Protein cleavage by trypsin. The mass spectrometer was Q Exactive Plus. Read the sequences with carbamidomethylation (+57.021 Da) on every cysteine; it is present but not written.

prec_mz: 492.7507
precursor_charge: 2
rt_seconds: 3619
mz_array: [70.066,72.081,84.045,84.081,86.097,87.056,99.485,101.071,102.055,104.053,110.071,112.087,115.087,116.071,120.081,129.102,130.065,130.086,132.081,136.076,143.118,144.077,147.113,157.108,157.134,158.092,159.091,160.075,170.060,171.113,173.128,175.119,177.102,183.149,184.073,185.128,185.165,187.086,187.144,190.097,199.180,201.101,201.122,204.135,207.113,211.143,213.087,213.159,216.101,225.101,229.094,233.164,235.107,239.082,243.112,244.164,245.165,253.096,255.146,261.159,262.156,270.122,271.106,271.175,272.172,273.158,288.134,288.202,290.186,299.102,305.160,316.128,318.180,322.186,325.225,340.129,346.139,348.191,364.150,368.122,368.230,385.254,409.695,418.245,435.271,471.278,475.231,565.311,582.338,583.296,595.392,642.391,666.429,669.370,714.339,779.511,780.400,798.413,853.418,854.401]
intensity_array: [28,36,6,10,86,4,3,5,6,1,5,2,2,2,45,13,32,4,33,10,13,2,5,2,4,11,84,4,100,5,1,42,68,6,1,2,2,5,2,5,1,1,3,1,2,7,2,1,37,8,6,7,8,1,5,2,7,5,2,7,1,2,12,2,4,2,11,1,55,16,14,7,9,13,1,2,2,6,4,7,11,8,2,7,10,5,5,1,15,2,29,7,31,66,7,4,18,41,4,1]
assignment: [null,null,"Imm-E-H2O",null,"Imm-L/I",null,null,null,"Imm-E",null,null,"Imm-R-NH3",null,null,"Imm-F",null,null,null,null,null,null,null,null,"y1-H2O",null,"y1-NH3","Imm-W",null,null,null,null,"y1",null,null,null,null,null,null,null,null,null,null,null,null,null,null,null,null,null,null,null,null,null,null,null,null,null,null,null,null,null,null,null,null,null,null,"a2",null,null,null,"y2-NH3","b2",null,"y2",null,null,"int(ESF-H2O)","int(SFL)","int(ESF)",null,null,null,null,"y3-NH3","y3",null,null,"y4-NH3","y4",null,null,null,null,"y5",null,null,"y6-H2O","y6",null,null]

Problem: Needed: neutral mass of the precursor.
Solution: 983.487 Da, from (m/z − 1.00728) × 2.

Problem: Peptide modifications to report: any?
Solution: Negative.

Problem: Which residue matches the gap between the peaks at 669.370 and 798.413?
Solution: A residue mass of 129.043, that of glutamate (E), matches the observed gap of 129.043.

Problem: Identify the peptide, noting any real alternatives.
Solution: WESFLFR
Confidence in the match: 0.99